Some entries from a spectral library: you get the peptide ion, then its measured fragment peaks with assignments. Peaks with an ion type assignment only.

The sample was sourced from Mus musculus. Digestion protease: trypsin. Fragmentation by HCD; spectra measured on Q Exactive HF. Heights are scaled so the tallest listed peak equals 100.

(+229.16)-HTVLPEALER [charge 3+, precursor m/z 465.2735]
230.170  100 whole tag | 468.277  98 b2 | 367.229  95 b1 | 714.378  92 y6 | 175.119  90 y1 |
488.283  72 y4 | 298.140  53 int(PEA) | 450.266  53 b2-H2O | 617.325  50 y5 | 227.103  50 int(PE) |
567.346  45 b3 | 199.108  39 int(PE-CO) | 549.335  28 b3-H2O | 539.351  20 a3 | 158.093  20 y1-NH3 |
184.118  19 b1²⁺ | 225.637  17 b2-H2O²⁺ | 339.234  16 a1 | 287.136  15 y2-NH3 | 599.316  15 y5-H2O |
234.642  14 b2²⁺ | 411.224  13 int(LPEA) | 440.282  12 a2 | 157.134  11 int(AL-CO) | 173.129  11 int(TV-CO) |
201.087  11 int(EA) | 185.129  11 int(AL) | 417.246  10 y3 | 400.220  10 y3-NH3 | 680.429  8 b4 |
314.171  7 int(EAL) | 471.256  7 y4-NH3 | 243.134  4 int(LE) | 201.124  4 int(TV) | 215.140  3 int(LE-CO) |
827.463  3 y7 | 304.162  3 y2 | 697.351  3 y6-NH3 | 696.367  3 y6-H2O | 340.186  3 int(LPE) |
211.144  2 int(LP) | 357.692  2 y6²⁺
Posterior probability: 99%

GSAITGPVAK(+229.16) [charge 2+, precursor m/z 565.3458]
447.313  100 y2 | 198.087  80 b3-H2O | 376.275  56 y1 | 230.170  52 whole tag | 643.435  45 y4 |
700.457  37 y5 | 169.134  29 int(PV-CO) | 801.504  25 y6 | 546.382  25 y3 | 157.134  21 int(AI-CO) |
216.098  17 b3 | 155.082  14 int(GP) | 215.139  14 int(IT) | 197.129  11 int(PV) | 159.076  9 int(SA) |
301.187  8 a4 | 254.150  5 int(GPV) | 145.061  5 b2 | 286.176  5 int(AIT) | 256.129  4 int(TGP) |
783.493  4 y6-H2O | 268.165  3 int(PVA) | 185.129  3 int(AI) | 187.144  3 int(IT-CO) | 355.197  3 int(TGPV) |
272.161  2 int(SAI) | 329.182  1 b4 | 430.229  1 b5
Posterior probability: 99%

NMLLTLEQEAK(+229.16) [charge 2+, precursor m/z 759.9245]
230.170  100 whole tag | 246.091  82 b2 | 359.174  76 b3 | 218.096  69 a2 | 376.275  52 y1 |
447.312  50 y2 | 576.356  36 y3 | 704.414  35 y4 | 833.458  29 y5 | 946.544  21 y6 |
1047.588  19 y7 | 342.148  14 b3-NH3 | 687.387  12 y4-NH3 | 341.164  12 b3-H2O | 229.065  6 b2-NH3 |
1160.671  5 y8 | 555.296  4 b5-H2O
Posterior probability: 99%